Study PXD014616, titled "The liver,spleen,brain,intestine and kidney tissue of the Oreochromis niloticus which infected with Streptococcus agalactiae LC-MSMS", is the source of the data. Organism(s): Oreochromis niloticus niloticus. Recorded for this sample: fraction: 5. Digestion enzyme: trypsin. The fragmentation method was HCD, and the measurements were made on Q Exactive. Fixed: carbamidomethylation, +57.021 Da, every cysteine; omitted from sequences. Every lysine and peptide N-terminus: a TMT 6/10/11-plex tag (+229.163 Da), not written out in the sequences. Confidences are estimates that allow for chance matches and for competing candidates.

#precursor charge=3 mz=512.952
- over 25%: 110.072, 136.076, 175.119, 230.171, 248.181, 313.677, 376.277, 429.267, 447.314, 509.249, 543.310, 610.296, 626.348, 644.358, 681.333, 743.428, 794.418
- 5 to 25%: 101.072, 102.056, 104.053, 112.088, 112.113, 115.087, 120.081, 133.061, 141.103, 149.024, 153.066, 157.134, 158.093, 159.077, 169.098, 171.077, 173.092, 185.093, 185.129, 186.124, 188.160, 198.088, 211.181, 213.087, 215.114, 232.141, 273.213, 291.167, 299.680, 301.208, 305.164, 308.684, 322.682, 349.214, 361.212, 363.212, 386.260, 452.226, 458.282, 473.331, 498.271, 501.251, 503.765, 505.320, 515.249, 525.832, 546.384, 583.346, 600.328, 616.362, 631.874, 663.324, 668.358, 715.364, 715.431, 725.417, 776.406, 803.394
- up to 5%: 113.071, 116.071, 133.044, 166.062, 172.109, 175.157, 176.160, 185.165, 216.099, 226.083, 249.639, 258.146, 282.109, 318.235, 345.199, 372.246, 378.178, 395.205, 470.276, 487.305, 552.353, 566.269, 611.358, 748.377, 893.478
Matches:
* AQNTVIATGGYGR (prob. 0.99)
Modifications: only the fixed ones | Chemical formula: C63[13C]4H110N19[15N]O21 | Share of listed intensity explained: 45% | Bonds covered: 12 of 12 | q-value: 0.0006 | Organism: Oreochromis niloticus | Residues the ladder does not order: none
Marked peaks: imm(Q) 101.07, imm(R-NH3) 112.09, imm(Y) 136.08, y(1)-NH3 158.09, y(1) 175.12, TGG-H2O internal 198.09, y(2)-NH3 215.11, TGG internal 216.10, cleaved tag 230.17, y(2) 232.14, a(1) 273.21, b(1) 301.21, y(3)-NH3 378.18, y(3) 395.21, b(2) 429.27, y(4) 452.23, y(5) 509.25, b(3) 543.31, y(6) 610.30, a(4) 616.36, b(4)-H2O 626.35, b(4) 644.36, y(7)-H2O 663.32, y(7) 681.33, a(5) 715.43, b(5)-H2O 725.42, b(5) 743.43, y(8)-H2O 776.41, y(8) 794.42, y(9) 893.48